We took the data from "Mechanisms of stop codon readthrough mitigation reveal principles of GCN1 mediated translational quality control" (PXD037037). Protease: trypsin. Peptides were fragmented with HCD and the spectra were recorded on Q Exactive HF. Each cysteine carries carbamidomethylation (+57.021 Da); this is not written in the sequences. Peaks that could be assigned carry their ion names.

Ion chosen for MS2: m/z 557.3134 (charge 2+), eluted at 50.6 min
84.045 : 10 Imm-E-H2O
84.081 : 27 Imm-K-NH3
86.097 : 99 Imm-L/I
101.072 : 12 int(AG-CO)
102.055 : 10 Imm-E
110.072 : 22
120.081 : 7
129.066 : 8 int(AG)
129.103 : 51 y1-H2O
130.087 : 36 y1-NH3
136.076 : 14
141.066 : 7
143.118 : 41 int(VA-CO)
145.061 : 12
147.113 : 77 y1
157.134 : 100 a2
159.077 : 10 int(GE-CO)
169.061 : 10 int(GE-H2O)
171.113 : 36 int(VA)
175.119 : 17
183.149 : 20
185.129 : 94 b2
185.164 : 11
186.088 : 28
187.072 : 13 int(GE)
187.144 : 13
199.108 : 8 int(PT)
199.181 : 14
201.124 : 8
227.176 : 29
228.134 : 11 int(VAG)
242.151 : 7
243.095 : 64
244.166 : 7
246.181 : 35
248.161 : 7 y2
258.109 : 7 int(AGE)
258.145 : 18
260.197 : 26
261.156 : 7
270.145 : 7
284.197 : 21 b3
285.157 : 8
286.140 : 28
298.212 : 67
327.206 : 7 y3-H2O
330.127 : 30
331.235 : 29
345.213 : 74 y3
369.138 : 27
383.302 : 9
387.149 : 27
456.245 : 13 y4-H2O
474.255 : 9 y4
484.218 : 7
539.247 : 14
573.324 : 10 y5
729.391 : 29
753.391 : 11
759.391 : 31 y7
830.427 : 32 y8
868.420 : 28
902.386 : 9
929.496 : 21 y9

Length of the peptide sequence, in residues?
Length: 11 residues.

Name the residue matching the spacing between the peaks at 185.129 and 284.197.
Delta = 99.068; match: valine (V) (residue mass 99.068).

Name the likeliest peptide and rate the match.
AIVAGEVEPTK
Probability correct: 99%
Further peaks fit a co-eluting peptide: DGLVPRDDVK (2+), giving 246.181 y2; 286.140 b3; 729.391 y6; 753.391 b7; 868.420 b8